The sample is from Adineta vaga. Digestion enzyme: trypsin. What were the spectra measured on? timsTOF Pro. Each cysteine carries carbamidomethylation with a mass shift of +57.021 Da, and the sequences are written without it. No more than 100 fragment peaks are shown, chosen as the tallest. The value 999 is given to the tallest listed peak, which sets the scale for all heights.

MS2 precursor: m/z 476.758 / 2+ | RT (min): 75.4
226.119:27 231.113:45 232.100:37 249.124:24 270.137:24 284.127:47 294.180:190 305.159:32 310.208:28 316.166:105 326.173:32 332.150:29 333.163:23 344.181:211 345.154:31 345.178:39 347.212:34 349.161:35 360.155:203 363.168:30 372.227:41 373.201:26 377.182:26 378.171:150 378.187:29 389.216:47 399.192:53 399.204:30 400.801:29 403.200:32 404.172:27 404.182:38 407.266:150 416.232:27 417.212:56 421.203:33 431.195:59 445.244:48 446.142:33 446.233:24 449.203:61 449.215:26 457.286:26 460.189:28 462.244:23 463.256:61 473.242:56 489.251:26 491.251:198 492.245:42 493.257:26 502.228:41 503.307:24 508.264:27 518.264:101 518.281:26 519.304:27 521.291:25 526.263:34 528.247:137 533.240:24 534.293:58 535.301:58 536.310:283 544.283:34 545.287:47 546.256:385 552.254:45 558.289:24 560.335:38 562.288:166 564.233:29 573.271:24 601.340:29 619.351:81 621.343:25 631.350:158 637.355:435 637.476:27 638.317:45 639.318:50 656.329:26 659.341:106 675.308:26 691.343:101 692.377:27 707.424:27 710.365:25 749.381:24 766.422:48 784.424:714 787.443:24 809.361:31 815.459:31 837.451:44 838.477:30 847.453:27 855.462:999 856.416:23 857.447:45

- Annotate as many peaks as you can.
  y_2+ at 294.180; y_3+ at 407.266; y_4+ at 536.310; y_5+ at 637.355; y_6+ at 784.424; y_7+ at 855.462; b_3+ at 316.166; b_4+ at 417.212; b_5+ at 546.256; b_6+ at 659.341; y_5-H2O+ at 619.351; y_7-H2O+ at 837.451; b_4-H2O+ at 399.204; b_5-H2O+ at 528.247; a_4+ at 389.216; a_5+ at 518.264; internal-FT-H2O at 231.113; internal-FT at 249.124; internal-TEL-H2O at 326.173; internal-TEL at 344.181; internal-AFTE at 449.203; internal-FTEL at 491.251

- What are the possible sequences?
    PAFTELFK [99%]

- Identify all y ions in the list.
  y2, y3, y4, y5, y6 and y7.